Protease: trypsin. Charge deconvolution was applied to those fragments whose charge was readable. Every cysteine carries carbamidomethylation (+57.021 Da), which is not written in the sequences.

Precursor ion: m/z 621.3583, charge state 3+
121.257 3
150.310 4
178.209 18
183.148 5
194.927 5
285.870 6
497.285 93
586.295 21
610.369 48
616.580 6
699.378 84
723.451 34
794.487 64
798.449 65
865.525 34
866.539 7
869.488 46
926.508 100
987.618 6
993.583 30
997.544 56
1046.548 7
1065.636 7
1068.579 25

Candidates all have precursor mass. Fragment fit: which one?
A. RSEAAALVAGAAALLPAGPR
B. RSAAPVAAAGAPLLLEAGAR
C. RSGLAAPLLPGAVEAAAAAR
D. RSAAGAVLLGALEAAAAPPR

Answer: A (RSEAAALVAGAAALLPAGPR). How many b and y ions match? 13 for A, 0 for B, 0 for C and 0 for D.

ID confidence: near certain, 99%
Ions assigned:
- 497.285: y5
- 586.295: b6
- 610.369: y6
- 699.378: b7
- 723.451: y7
- 794.487: y8
- 798.449: b8
- 865.525: y9
- 869.488: b9
- 926.508: b10
- 993.583: y11
- 997.544: b11
- 1068.579: b12